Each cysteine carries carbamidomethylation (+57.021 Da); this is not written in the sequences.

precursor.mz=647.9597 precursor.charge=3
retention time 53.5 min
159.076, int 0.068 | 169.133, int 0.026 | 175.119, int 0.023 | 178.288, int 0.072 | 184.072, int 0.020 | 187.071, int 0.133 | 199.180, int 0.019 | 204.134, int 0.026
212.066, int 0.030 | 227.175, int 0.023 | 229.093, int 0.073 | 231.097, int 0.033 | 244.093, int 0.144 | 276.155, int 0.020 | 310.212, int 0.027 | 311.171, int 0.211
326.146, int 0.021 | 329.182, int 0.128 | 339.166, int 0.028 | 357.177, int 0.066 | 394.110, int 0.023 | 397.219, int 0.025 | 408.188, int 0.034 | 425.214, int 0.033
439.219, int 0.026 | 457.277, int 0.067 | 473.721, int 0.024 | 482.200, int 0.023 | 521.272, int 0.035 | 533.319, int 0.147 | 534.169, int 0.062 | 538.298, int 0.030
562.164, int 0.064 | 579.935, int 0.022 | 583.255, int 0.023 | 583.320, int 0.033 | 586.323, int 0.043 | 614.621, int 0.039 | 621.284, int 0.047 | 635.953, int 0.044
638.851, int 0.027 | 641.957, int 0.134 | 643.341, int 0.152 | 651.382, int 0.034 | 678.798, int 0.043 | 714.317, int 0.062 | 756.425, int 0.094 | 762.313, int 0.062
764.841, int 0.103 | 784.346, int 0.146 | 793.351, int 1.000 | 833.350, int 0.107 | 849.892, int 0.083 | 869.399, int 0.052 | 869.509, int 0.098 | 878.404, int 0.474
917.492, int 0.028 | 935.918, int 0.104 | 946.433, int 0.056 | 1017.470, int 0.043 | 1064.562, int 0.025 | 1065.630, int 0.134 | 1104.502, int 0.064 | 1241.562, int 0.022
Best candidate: ADGLGTADHSALACYYEK
Estimated probability: 99%
Molecular formula: C83H124N22O30S
Intensity explained: 62%
Protein: 2-hydroxy-3-oxopropionate reductase (garR, P0ABQ2)
Residues: 269-286
Organism: Escherichia coli
Measured neutral mass: 1940.857 Da
Stretches of unproven order: C14-Y15, E17-K18
Matched peaks:
159.076, int 0.068 a2+ | 169.133, int 0.026 n/a | 175.119, int 0.023 n/a | 178.288, int 0.072 n/a | 184.072, int 0.020 n/a | 187.071, int 0.133 b2+ | 199.180, int 0.019 n/a | 204.134, int 0.026 n/a
212.066, int 0.030 n/a | 227.175, int 0.023 n/a | 229.093, int 0.073 n/a | 231.097, int 0.033 n/a | 244.093, int 0.144 b3+ | 276.155, int 0.020 y2+ | 310.212, int 0.027 n/a | 311.171, int 0.211 n/a
326.146, int 0.021 n/a | 329.182, int 0.128 a4+ | 339.166, int 0.028 b4-H2O+ | 357.177, int 0.066 b4+ | 394.110, int 0.023 n/a | 397.219, int 0.025 n/a | 408.188, int 0.034 n/a | 425.214, int 0.033 n/a
439.219, int 0.026 y3+ | 457.277, int 0.067 n/a | 473.721, int 0.024 y7++ | 482.200, int 0.023 n/a | 521.272, int 0.035 n/a | 533.319, int 0.147 n/a | 534.169, int 0.062 n/a | 538.298, int 0.030 n/a
562.164, int 0.064 n/a | 579.935, int 0.022 n/a | 583.255, int 0.023 n/a | 583.320, int 0.033 n/a | 586.323, int 0.043 n/a | 614.621, int 0.039 n/a | 621.284, int 0.047 y10++ | 635.953, int 0.044 n/a
638.851, int 0.027 n/a | 641.957, int 0.134 p-H2O+++ | 643.341, int 0.152 n/a | 651.382, int 0.034 n/a | 678.798, int 0.043 y11++ | 714.317, int 0.062 y12++ | 756.425, int 0.094 n/a | 762.313, int 0.062 y5+
764.841, int 0.103 y13++ | 784.346, int 0.146 y14-H2O++ | 793.351, int 1.000 y14++ | 833.350, int 0.107 y6+ | 849.892, int 0.083 y15++ | 869.399, int 0.052 y16-H2O++ | 869.509, int 0.098 n/a | 878.404, int 0.474 y16++
917.492, int 0.028 n/a | 935.918, int 0.104 y17++ | 946.433, int 0.056 y7+ | 1017.470, int 0.043 y8+ | 1064.562, int 0.025 n/a | 1065.630, int 0.134 n/a | 1104.502, int 0.064 y9+ | 1241.562, int 0.022 y10+

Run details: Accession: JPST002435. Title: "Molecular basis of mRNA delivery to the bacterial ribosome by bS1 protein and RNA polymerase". The sample is from Escherichia coli. Digestion was done with trypsin. The instrument was Orbitrap Fusion Lumos.